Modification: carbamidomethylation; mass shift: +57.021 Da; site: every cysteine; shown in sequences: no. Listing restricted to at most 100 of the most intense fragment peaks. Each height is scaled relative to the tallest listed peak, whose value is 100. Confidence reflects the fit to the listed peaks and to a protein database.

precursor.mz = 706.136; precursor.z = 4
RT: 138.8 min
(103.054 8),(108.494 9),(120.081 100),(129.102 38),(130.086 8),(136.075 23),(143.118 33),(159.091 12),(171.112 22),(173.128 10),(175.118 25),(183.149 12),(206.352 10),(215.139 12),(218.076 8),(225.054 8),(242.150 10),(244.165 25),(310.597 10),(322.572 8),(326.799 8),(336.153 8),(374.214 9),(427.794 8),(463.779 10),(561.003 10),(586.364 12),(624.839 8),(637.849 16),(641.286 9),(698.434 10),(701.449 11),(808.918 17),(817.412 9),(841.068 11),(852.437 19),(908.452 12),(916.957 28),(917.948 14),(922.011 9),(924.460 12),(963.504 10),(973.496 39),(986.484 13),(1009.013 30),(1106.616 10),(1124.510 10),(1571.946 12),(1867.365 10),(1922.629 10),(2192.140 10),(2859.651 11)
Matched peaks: 244.165 = y2, 698.434 = y6, 1106.616 = y9, 963.504 = b8, 637.849 = b11(2+), 808.918 = b15(2+), 129.102 = y1-H2O, 130.086 = y1-NH3, 120.081 = imm(F), 159.091 = imm(W)
ID: KVSPWHDIPLTLGDGVFNFIVEIPK [0.90]
Chemical formula: C135H205N31O35; Calculated mass: 2820.5214 Da; Intensity explained: 31%; Cleavages seen: 6 of 24; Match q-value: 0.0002; Precursor neutral mass: 2820.515 Da; Order not shown by the fragments: K1-I8, P9-T11, L12-G15, F17-F19, I20-I23, P24-K25

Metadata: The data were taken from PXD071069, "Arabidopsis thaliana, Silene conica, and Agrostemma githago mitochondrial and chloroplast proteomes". Recorded for this sample: organism: Arabidopsis thaliana; strain: Col-0; material: purified chloroplasts from rosette leaves; time: about 9 weeks after sowing; medium: potting mix, short day (10 h light); extract: PreOmics iST lysis, S-trap tryptic digest. Digestion enzyme: trypsin. Fragmentation: HCD; instrument: Q Exactive HF.